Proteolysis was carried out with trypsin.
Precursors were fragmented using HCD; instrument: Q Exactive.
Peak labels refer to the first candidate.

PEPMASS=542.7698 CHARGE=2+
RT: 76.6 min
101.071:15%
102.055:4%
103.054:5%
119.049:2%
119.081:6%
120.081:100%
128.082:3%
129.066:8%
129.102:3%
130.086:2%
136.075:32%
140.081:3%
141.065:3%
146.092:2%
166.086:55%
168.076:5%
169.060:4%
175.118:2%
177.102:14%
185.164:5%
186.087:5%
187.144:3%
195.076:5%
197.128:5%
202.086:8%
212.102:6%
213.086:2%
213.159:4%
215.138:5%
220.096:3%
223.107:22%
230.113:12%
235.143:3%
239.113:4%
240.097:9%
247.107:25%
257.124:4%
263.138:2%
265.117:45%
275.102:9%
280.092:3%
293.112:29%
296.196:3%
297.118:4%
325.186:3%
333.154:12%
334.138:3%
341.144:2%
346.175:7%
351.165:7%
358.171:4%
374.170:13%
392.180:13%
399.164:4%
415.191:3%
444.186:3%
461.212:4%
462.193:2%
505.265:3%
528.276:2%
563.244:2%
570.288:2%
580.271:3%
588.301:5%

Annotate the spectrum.
101.071 -> Imm-Q; 102.055 -> a1; 120.081 -> Imm-F; 136.075 -> Imm-Y; 166.086 -> y1; 185.164 -> int VL-28; 186.087 -> int QG; 187.144 -> int LT-28; 197.128 -> int LT-18; 212.102 -> int TQ-18; 213.159 -> int VL; 215.138 -> int LT; 223.107 -> y2; 230.113 -> int TQ; 235.143 -> int YV-28; 257.124 -> int QQ; 263.138 -> int YV; 265.117 -> a2; 275.102 -> b2-18; 293.112 -> b2; 333.154 -> y3-18; 334.138 -> y3-17; 351.165 -> y3; 358.171 -> int TQQ; 374.170 -> b3-18; 392.180 -> b3; 415.191 -> int TQQG; 461.212 -> y4-18; 462.193 -> y4-17; 505.265 -> b4; 563.244 -> y5-17; 580.271 -> y5; 588.301 -> b5-18

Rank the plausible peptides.
EYVLTQQGF (confident, 99%)

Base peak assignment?
What appears at m/z 120.081 is Imm-F, namely the immonium ion of phenylalanine.

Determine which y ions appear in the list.
y1, y2, y3 and y5.